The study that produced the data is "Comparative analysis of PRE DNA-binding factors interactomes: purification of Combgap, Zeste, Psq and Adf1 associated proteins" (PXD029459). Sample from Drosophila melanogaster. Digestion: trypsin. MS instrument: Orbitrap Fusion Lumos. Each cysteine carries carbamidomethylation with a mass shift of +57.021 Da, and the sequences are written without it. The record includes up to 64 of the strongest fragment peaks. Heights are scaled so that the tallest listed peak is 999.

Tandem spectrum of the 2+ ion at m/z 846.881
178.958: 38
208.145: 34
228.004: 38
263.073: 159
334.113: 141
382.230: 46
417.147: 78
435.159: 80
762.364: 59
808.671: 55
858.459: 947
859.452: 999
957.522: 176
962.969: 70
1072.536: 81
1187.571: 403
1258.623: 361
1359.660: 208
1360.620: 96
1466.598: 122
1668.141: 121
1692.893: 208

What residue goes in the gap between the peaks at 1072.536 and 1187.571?
The observed gap, 115.035, agrees with the residue mass of asparagine (N) with deamidation, 115.027.

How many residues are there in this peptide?
Number of residues: 15.

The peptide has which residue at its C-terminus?
R = arginine.

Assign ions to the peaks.
y7	858.459
y8	957.522
y9	1072.536
y10	1187.571
y11	1258.623
y12	1359.660
b2	263.073
b3	334.113
b4	435.159
b4-H2O	417.147

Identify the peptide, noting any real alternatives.
M(ox)DATAN(deam)DVPPEFNVR - 98%

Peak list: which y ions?
y7, y8, y9, y10, y11 and y12.

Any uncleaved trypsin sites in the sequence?
None.

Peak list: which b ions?
b2, b3 and b4.